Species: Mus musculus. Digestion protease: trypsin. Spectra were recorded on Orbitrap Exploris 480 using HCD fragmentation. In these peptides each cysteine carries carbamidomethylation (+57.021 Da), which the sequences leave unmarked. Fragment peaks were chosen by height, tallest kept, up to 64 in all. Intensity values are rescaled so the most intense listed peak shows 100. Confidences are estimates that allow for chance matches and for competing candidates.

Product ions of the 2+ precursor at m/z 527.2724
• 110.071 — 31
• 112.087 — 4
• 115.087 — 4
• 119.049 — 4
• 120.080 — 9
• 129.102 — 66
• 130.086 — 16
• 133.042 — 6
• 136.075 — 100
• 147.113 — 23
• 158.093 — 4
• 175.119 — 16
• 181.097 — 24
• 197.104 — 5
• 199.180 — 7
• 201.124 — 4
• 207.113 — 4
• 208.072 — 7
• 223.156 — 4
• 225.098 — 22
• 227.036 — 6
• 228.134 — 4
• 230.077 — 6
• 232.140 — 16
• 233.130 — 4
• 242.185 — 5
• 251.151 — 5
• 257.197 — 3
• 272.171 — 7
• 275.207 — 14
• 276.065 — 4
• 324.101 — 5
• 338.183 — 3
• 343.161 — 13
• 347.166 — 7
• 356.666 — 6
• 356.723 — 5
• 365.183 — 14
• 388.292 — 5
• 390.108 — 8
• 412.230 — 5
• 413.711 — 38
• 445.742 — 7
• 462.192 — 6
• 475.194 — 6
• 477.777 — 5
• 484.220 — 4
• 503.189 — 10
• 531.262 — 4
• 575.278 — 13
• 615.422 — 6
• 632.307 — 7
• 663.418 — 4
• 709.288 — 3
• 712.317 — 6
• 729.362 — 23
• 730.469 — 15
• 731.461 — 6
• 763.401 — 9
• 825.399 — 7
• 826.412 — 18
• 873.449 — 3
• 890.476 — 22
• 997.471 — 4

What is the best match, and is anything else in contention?
YCDNLLKK
Confidence: secure, 99%
Next best: none

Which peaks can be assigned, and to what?
136.08 (Y immonium); 129.10 (y1-H2O); 147.11 (y1); 890.48 (y7); 130.09 (y1-NH3); 275.21 (y2); 343.16 (DNL internal); 503.19 (CDNL internal); 390.11 (CDN internal); 445.74 (y7++); 615.42 (y5); 133.04 (C(cam) immonium); 388.29 (y3); 356.72 (y6-H2O++); 324.10 (b2); 873.45 (y7-NH3); 257.20 (y2-H2O)

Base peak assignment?
Assignment for m/z 136.075: Y immonium, i.e. the immonium ion of tyrosine.

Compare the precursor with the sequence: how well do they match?
m/z calculated: 527.2735. Resulting error: -2.1 ppm.